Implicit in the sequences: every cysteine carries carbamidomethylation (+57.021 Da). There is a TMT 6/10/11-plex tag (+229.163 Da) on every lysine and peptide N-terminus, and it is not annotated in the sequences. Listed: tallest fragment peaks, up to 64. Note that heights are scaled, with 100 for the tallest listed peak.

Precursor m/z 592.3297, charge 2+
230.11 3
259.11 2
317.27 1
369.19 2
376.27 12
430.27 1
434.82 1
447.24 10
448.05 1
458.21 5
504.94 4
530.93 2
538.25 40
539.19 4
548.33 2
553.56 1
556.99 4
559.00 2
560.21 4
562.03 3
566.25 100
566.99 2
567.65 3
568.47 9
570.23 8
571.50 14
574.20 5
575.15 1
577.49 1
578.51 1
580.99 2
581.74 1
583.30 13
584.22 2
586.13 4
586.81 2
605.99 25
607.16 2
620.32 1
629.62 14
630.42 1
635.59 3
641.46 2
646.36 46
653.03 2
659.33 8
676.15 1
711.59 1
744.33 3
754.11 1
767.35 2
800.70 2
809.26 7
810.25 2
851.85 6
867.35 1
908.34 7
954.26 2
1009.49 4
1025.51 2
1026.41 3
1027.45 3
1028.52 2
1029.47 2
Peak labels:
b(4) 646.36
y(4) 538.25
parent-H2O++ 583.30
b(6) 908.34
b(5) 809.26
y(4) isotope 539.19
b(7) 1009.49
b(5) isotope 810.25
y(2)-NH3 259.11
Peptide call: SLTDYVTR (confidence 99%)
Share of listed intensity explained: 29%
Measured neutral mass: 1182.645 Da

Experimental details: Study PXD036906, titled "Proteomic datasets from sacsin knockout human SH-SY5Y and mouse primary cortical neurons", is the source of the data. Source organism: Mus musculus. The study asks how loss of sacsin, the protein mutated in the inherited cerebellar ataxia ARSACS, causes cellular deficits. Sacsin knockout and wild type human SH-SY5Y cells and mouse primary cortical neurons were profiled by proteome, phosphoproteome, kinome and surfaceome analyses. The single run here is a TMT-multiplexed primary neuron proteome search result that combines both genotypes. Protease for the digest: trypsin. MS/MS fragmentation: CID. The fragment scans are low resolution (about ±0.5 m/z).